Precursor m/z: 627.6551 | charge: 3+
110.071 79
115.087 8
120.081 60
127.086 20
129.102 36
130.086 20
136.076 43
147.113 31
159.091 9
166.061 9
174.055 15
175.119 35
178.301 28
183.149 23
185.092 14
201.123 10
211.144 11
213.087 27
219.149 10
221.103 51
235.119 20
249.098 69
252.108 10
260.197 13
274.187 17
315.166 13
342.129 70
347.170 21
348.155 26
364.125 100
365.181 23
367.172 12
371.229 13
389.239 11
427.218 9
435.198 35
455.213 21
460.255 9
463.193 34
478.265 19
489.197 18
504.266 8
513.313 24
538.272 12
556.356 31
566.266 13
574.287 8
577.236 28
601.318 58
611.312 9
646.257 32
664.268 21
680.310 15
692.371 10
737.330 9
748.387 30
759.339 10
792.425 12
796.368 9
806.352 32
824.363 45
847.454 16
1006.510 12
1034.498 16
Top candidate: GSGGGIHGGGSPIVFPDEIK
Confidence: 99%
Molecular formula: C83H129N23O27
Error: +0.3 ppm
Protein match: C-type lectin domain-containing protein (O3P69_014646, A0AAW0TXA8)
Location: 58-77
Taxon: Scylla paramamosain
Cleavage: one end was not made by the enzyme
Order not fixed by the main ion series: G1-H7, P12-I13
Fragment assignments:
110.071  imm(H)
120.081  imm(F)
129.102  y1-18
130.086  y1-17
147.113  y1
252.108  internal-HGG
260.197  y2
342.129  internal-PDE
371.229  y3-18
389.239  y3
455.213  internal-PDEI
489.197  internal-FPDE
504.266  y4
538.272  a7
566.266  b7
601.318  y5
680.310  b9
737.330  b10
748.387  y6
796.368  a11
806.352  b11-18
824.363  b11
847.454  y7
1006.510  a13
1034.498  b13

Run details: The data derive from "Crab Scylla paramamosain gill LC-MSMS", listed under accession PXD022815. The biological source of the sample is Scylla paramamosain. The enzyme used for digestion was trypsin. Data were collected with HCD fragmentation on Orbitrap Fusion Lumos.